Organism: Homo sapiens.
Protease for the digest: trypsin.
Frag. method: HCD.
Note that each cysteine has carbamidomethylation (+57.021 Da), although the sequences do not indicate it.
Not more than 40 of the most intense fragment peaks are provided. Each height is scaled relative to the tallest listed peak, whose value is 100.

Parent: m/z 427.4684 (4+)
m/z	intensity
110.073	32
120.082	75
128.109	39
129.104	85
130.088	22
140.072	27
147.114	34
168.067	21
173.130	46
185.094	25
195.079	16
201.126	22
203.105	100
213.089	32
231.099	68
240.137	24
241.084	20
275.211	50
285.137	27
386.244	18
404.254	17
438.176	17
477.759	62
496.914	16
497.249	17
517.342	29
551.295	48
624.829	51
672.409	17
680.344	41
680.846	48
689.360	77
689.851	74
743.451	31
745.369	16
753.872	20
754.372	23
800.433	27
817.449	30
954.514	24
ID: VTEEFFHQGDIEKK
Assignment confidence: 0.99
Theoretical neutral mass: 1705.8312 Da; Precursor mass error: +7.8 ppm; Share of listed intensity explained: 70%; Cleavages seen: 9 of 13; Protein match: High affinity 3',5'-cyclic-AMP phosphodiesterase 7A (PDE7A, Q13946); Protein's organism: Homo sapiens; Observed mass: 1705.844 Da
Assignments: 110.073 is Imm-H, 120.082 is Imm-F, 129.104 is y1-H2O+, 130.088 is y1-NH3+, 147.114 is y1+, 173.130 is a2+, 201.126 is b2+, 203.105 is int(TE-CO), 213.089 is int(TE-H2O), 231.099 is int(TE), 275.211 is y2+, 285.137 is int(FH), 386.244 is y3-H2O+, 404.254 is y3+, 438.176 is int(HQGD), 477.759 is y8++, 517.342 is y4+, 551.295 is y9++, 624.829 is y10++, 680.344 is y11-H2O++, 680.846 is y11-H2O++ iso1, 753.872 is y12++, 754.372 is y12++ iso1, 817.449 is y7+, 954.514 is y8+